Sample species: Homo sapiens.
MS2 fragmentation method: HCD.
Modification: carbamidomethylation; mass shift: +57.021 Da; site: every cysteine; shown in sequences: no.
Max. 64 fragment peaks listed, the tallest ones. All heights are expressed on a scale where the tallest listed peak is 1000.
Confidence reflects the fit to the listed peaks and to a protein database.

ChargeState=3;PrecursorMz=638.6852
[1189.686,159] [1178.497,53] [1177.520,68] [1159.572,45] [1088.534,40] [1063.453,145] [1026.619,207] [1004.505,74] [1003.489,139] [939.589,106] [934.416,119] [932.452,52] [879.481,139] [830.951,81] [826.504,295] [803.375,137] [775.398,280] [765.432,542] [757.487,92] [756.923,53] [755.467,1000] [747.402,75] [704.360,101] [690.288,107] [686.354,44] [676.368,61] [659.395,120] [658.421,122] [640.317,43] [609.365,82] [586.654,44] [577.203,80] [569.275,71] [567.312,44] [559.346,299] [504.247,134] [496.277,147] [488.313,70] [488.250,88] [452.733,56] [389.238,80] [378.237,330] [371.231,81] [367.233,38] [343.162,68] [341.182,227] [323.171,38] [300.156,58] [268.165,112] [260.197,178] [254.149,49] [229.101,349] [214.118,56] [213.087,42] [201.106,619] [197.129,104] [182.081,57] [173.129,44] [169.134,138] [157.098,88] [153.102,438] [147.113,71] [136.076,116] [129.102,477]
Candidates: {"GVPMPDKYSLAPVAVELK": "high, 99%"}
PTMs: none | Matched intensity: 74% | Protein match: Phosphoglycerate kinase 2 (PGK2, P07205) | Organism: Homo sapiens | Order not shown by the fragments: G1-V2, P5-D6
Assignments:
[1189.686,159] [y11] [1178.497,53] [none] [1177.520,68] [none] [1159.572,45] [b11] [1088.534,40] [b10] [1063.453,145] [none] [1026.619,207] [y10] [1004.505,74] [none] [1003.489,139] [none] [939.589,106] [y9] [934.416,119] [none] [932.452,52] [none] [879.481,139] [y16^2] [830.951,81] [y15^2] [826.504,295] [y8] [803.375,137] [none] [775.398,280] [none] [765.432,542] [y14^2] [757.487,92] [none] [756.923,53] [y14-17^2] [755.467,1000] [y7] [747.402,75] [none] [704.360,101] [int PDKYSL] [690.288,107] [none] [686.354,44] [none] [676.368,61] [none] [659.395,120] [y12^2] [658.421,122] [y6] [640.317,43] [none] [609.365,82] [int PVAVEL] [586.654,44] [y16^3] [577.203,80] [none] [569.275,71] [int PMPDK] [567.312,44] [none] [559.346,299] [y5] [504.247,134] [int PDKY] [496.277,147] [int PVAVE] [488.313,70] [y4] [488.250,88] [none] [452.733,56] [none] [389.238,80] [y3] [378.237,330] [y7^2] [371.231,81] [y3-18] [367.233,38] [int PVAV] [343.162,68] [none] [341.182,227] [int PDK] [323.171,38] [none] [300.156,58] [int AVE] [268.165,112] [int APV] [260.197,178] [y2] [254.149,49] [b3] [229.101,349] [int PM] [214.118,56] [none] [213.087,42] [int PD] [201.106,619] [int PM-28] [197.129,104] [int VP] [182.081,57] [none] [173.129,44] [none] [169.134,138] [int VP-28] [157.098,88] [b2] [153.102,438] [none] [147.113,71] [y1] [136.076,116] [immonium Y] [129.102,477] [a2]